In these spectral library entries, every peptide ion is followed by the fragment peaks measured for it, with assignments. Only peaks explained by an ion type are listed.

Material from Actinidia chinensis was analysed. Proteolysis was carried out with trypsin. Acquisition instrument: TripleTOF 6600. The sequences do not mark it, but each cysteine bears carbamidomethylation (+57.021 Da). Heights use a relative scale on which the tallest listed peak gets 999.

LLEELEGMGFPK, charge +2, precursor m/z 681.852
104.052 = 99 (imm. M)
120.080 = 123 (imm. F)
129.104 = 99 (y1-H2O)
147.114 = 74 (y1)
199.183 = 493 (a2)
227.175 = 148 (b2)
243.134 = 123 (internal-LE)
244.169 = 222 (y2)
356.216 = 99 (b3)
391.238 = 74 (y3)
485.256 = 173 (b4)
598.347 = 123 (b5)
636.318 = 512 (y6)
765.365 = 447 (y7)
878.444 = 420 (y8)
1007.501 = 445 (y9)
1118.517 = 99 (y10-H2O)
1119.548 = 123 (b10)
1136.526 = 999 (y10)
1249.599 = 99 (y11)
Posterior probability: 99%